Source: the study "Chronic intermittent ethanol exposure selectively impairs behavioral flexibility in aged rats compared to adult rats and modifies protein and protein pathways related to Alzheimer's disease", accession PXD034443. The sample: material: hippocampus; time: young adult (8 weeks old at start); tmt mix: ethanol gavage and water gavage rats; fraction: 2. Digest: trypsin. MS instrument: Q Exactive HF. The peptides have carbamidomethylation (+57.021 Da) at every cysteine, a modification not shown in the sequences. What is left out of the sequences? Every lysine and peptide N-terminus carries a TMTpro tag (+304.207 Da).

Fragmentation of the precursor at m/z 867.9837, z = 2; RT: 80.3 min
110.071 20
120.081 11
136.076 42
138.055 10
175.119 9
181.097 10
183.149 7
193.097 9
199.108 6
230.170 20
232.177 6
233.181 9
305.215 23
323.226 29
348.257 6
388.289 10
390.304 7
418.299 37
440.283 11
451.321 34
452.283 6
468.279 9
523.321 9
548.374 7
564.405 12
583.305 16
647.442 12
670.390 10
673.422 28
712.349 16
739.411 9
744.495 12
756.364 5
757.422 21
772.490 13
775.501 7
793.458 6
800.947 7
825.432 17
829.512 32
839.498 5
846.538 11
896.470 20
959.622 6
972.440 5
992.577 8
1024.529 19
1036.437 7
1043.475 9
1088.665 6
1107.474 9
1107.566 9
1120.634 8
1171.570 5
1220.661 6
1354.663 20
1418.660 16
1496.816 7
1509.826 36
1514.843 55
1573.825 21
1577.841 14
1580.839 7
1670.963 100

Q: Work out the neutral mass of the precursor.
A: 1733.953 Da; that is (m/z − 1.00728) times 2.

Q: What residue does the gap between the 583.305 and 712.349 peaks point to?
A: The residue mass of glutamate (E) is 129.043, which matches the gap of 129.044.

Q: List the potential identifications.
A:
#1 YDELAQM[Oxidation]LK 0.99

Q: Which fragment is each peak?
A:
y1 +K: 451.321
y2 +L: 564.405
y4 +QM[Oxidation]: 839.498
b1 +Y: 468.279
b2 +D: 583.305
b3 +E: 712.349
b4 +L: 825.432
b5 +A: 896.470
b6 +Q: 1024.529
b7 +M[Oxidation]: 1171.570
y3-CH4SO: 647.442
y4-CH4SO: 775.501
y5-CH4SO: 846.538
y6-CH4SO: 959.622
y7-CH4SO: 1088.665
b7-CH4SO: 1107.566
a1: 440.283
immonium Y: 136.076
cleaved tag: 305.215